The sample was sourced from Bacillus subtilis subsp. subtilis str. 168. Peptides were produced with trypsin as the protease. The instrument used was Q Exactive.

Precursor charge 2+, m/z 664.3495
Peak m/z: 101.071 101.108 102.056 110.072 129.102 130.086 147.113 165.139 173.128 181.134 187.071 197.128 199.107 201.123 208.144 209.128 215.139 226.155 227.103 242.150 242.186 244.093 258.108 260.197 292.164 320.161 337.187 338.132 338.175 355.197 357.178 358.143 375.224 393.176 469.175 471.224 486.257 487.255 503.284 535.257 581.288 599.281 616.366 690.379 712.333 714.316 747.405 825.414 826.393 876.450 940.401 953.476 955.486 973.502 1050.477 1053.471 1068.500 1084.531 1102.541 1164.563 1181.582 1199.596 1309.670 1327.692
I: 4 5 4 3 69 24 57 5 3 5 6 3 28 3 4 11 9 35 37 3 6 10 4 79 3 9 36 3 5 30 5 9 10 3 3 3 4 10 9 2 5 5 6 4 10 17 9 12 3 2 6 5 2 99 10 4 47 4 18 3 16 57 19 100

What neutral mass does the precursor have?
Mass (neutral) 1326.684 Da, computed as (m/z − 1.00728) × 2.

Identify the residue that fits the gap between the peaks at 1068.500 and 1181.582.
Delta = 113.082; match: leucine or isoleucine (L/I) (residue mass 113.084).

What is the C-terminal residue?
Lysine (K).

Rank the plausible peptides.
1. KPEPEMLQDLK 99%

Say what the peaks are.
147.113	y1
260.197	y2
375.224	y3
503.284	y4
616.366	y5
747.405	y6
876.450	y7
973.502	y8
487.255	y8++
1102.541	y9
1199.596	y10
226.155	b2
355.197	b3
581.288	b5
712.333	b6
825.414	b7
953.476	b8
1068.500	b9
1181.582	b10
129.102	y1-H2O
130.086	y1-NH3
242.186	y2-H2O
486.257	y4-NH3
955.486	y8-H2O
1084.531	y9-H2O
208.144	b2-H2O
209.128	b2-NH3
337.187	b3-H2O
338.175	b3-NH3
1164.563	b10-NH3
101.108	a1
1327.692	parent
199.107	PE-CO internal
227.103	PE internal
242.150	LQ internal
244.093	QD internal
357.178	LQD internal
358.143	PEM internal
471.224	PEML internal
599.281	PEMLQ internal
714.316	PEMLQD internal
101.071	immonium Q
102.056	immonium E

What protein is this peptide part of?
Coproporphyrin III ferrochelatase (cpfC, P32396), residues 34 to 44.